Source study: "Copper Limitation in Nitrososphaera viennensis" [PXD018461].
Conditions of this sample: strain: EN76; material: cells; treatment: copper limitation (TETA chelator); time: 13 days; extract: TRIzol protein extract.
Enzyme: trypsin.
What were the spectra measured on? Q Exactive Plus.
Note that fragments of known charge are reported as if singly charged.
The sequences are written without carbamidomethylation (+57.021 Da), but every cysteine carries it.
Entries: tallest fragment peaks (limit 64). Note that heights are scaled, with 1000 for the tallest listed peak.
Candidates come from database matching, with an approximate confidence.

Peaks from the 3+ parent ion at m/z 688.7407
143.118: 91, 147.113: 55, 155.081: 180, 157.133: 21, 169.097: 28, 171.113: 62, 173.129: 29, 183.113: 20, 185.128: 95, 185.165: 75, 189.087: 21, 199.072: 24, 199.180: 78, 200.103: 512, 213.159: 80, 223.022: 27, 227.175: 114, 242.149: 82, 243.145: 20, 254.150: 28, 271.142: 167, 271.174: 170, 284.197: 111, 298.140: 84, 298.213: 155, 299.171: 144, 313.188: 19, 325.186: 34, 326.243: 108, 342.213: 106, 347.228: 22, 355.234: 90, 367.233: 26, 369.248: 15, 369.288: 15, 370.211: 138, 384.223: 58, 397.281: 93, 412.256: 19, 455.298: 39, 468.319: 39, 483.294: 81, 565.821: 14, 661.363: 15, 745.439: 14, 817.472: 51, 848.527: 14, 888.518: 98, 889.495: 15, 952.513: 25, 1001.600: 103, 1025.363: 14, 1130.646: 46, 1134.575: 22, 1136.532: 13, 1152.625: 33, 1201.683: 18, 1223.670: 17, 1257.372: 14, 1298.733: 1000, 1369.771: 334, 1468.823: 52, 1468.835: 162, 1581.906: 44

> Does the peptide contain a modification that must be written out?
Nope.

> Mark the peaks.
{"y1": 147.113, "y3": 347.228, "y7": 817.472, "y8": 888.518, "y9": 1001.600, "y10": 1130.646, "y10++": 565.821, "y11": 1201.683, "y12": 1298.733, "y13": 1369.771, "y14": 1468.835, "y15": 1581.906, "b3": 200.103, "b4": 299.171, "b5": 370.211, "b6": 483.294, "a5": 342.213, "a6": 455.298, "AV-CO internal": 143.118, "AI-CO internal": 157.133, "AP internal": 169.097, "AV internal": 171.113, "AI internal": 185.128, "IV-CO internal": 185.165, "II-CO internal": 199.180, "IV internal": 213.159, "II internal": 227.175, "AAV internal": 242.149, "NK internal": 243.145, "VAI internal": 284.197, "PAE internal": 298.140, "AII internal": 298.213, "AAVA internal": 313.188, "IIV internal": 326.243, "AVAI internal": 355.234, "VAII internal": 397.281}

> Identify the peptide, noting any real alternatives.
#1 GAAVAIIVAPAELAENKVTVK	very strong, 99%

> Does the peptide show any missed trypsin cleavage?
1 found, after K17.

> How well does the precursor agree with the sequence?
Theoretical m/z = 688.7403, thus error = +0.6 ppm.

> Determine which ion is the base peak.
Assignment for m/z 1298.733: y12, i.e. the last 12 residues (PAELAENKVTVK), charge 1+.